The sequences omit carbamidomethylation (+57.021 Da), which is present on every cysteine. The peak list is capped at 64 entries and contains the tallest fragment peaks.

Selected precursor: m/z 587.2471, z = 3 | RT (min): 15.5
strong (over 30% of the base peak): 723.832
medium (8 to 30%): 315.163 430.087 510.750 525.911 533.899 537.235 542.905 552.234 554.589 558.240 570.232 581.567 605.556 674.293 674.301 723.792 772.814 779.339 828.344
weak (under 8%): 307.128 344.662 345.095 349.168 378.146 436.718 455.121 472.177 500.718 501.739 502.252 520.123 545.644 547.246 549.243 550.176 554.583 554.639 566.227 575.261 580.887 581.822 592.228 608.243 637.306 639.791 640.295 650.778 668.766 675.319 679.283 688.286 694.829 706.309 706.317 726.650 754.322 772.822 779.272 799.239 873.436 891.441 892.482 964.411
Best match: SQVS(ph)EEEGKEVESDK
Match probability: 99%
Precursor mass error: -0.1 ppm | Matched intensity: 43% | Bond coverage: 9 of 14 | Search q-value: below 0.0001 | Species: Homo sapiens | Precursor neutral mass: 1758.719 Da | Stretches of unproven order: S1-Q2, G8-K9, V11-E12, S13-K15
Explained peaks: 315.163 [b(3)] | 344.662 [y(6)-H2O++] | 349.168 [y(3)] | 501.739 [y(9)-H2O++] | 510.750 [y(9)++] | 554.589 [parent-H3PO4+++] | 575.261 [y(10)++] | 581.567 [parent-NH3+++] | 592.228 [b(10)++] | 639.791 [y(11)++] | 640.295 [y(11)++ isotope] | 674.301 [y(12)-H3PO4++] | 706.317 [y(6)] | 723.832 [y(13)-H3PO4++] | 772.822 [y(13)++] | 828.344 [b(8)-H3PO4] | 873.436 [y(8)-H2O] | 891.441 [y(8)]

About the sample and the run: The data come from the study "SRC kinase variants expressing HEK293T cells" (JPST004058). Species sampled: Homo sapiens. Experimental condition: strain: HEK293T; material: cell lysate; extract: TiO2 phosphopeptide enrichment. Digestion: trypsin.